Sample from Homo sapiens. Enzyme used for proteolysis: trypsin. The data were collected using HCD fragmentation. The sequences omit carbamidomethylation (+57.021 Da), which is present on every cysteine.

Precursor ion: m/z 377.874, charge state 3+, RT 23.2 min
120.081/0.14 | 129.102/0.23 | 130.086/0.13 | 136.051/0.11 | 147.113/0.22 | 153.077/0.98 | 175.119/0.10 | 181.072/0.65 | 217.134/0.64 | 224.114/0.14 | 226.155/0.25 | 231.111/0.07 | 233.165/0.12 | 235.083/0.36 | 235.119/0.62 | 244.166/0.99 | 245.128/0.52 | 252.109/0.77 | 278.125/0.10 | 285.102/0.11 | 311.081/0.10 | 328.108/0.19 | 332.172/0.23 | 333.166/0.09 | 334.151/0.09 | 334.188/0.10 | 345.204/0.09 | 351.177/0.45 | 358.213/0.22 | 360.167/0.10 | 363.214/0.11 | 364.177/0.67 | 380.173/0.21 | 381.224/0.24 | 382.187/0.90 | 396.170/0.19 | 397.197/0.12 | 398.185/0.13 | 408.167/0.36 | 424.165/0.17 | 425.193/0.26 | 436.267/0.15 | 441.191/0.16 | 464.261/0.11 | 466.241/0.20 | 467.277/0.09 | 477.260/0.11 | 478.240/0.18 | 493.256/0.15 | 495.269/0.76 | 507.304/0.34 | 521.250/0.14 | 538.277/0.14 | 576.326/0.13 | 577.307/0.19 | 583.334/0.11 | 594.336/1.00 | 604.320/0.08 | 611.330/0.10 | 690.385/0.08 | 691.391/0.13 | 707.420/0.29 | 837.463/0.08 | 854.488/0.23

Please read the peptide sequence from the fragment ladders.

The precursor has m/z 377.874 and charge 3+, which gives a neutral mass of 1130.600 Da.

From a start of water plus a proton (19.018), the y ions read from the C-terminal end:
y1 147.113: +128.095 = K
y2 244.166: +97.053 = P
y3 381.224: +137.058 = H
y4 495.269: +114.045 = N
y5 594.336: +99.067 = V
y6 707.420: +113.084 = L/I
y7 854.488: +147.068 = F
Subtracting the last y ion from MH+: 277.12 = a gap consistent with N + Y

The b-ion series, read from the N-terminus, with a start of 1.007 (one proton):
b1 181.072: +180.065 = H with the terminal +43.01
b2 278.125: +97.053 = P
b3 425.193: +147.068 = F
b4 538.277: +113.084 = L/I

Matched peptide: [Carbamyl]-HPFIVNHPK. Calculated mass: 1130.599 Da. The mass differences alone cannot distinguish L from I.

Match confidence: 99%
Peak labels:
ion	m/z
immonium F	120.081
y1-H2O	129.102
y1-NH3	130.086
y1	147.113
a1	153.077
b1	181.072
PF-CO internal	217.134
NH-CO internal	224.114
y2-H2O	226.155
HP internal	235.119
y2	244.166
PF internal	245.128
NH internal	252.109
b2	278.125
VNH internal	351.177
PFI internal	358.213
y3-H2O	363.214
y3	381.224
a3	397.197
b3	425.193
IVNH internal	464.261
y4-H2O	477.260
y4-NH3	478.240
b8++	493.256
y4	495.269
b4	538.277
y5-NH3	577.307
y5	594.336
y6	707.420
y7-NH3	837.463
y7	854.488